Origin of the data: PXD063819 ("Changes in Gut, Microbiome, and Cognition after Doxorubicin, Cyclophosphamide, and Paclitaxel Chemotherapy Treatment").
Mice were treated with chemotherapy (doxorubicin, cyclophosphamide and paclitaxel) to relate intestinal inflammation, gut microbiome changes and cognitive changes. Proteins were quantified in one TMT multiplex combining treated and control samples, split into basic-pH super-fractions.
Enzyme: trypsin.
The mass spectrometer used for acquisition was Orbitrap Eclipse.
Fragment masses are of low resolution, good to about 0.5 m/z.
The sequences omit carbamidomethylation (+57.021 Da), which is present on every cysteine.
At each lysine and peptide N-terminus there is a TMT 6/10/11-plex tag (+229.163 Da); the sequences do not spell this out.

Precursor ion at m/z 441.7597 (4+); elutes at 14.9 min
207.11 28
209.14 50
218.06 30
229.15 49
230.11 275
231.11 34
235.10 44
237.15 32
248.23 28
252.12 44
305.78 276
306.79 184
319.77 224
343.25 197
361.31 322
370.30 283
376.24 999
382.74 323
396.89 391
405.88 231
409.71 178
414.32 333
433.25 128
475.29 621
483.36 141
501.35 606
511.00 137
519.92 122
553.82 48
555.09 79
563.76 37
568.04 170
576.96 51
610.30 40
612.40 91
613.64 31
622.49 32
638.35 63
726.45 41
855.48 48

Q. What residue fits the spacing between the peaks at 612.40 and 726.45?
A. Measured gap 114.05 versus residue mass 114.04: a match to asparagine (N).

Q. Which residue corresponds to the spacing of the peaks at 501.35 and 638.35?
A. Taking the difference yields 137.00, in agreement with histidine (H), residue mass 137.06.

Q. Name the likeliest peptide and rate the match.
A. LASHTAVENHVK (confidence 99%)

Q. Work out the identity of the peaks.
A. 376.24 -> y(1), 475.29 -> y(2), 501.35 -> b(3), 396.89 -> b(6)-18^2+, 414.32 -> b(2), 370.30 -> b(5)^2+, 405.88 -> b(6)^2+, 319.77 -> b(4)^2+, 343.25 -> b(1), 568.04 -> b(9)-18^2+, 483.36 -> b(3)-18, 511.00 -> b(8)-18^2+, 519.92 -> b(8)^2+, 612.40 -> y(3), 638.35 -> b(4), 576.96 -> b(9)^2+, 855.48 -> y(5), 726.45 -> y(4), 563.76 -> y(8)^2+

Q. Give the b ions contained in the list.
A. b1, b2, b3, b4, b5, b6, b8 and b9.

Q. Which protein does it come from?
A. Ribose-5-phosphate isomerase (Rpia, P47968), residues 77 to 88.

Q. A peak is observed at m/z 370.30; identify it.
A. The annotation at m/z 370.30 is b(5)^2+, which stands for the first 5 residues (LASHT), charge 2+.

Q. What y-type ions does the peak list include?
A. y1, y2, y3, y4, y5 and y8.